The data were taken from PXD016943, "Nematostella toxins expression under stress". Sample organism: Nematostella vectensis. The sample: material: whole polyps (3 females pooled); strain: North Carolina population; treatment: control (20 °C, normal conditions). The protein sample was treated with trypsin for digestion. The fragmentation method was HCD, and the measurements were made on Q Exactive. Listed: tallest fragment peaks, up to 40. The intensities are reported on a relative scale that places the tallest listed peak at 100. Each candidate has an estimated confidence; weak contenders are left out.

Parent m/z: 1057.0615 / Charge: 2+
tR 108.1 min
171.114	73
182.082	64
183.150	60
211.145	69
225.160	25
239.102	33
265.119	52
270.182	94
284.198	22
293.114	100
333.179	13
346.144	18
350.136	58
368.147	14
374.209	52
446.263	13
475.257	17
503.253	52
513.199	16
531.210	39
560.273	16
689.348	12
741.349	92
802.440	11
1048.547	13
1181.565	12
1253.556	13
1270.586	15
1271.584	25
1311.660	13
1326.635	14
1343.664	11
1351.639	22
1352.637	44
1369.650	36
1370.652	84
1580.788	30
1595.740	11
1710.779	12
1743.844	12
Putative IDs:
- GILLDENEKDAIINELGEK: 90%
Calculated monoisotopic mass: 2112.0950 Da
Precursor mass error: +6.3 ppm
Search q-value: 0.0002
Source protein: Class II aldolase/adducin N-terminal domain-containing protein (NEMVEDRAFT_v1g99928, A7S0I1)
Precursor neutral mass: 2112.108 Da
Residues the ladder does not order: G1-I2, L4-I12, N14-E15, G17-K19
Peaks accounted for: {"y(3)": 333.179, "y(4)": 446.263, "y(6)": 689.348, "y(7)": 802.440, "b(2)": 171.114, "b(3)": 284.198, "b(11)-NH3": 1181.565, "precursor-NH3 2+": 1048.547}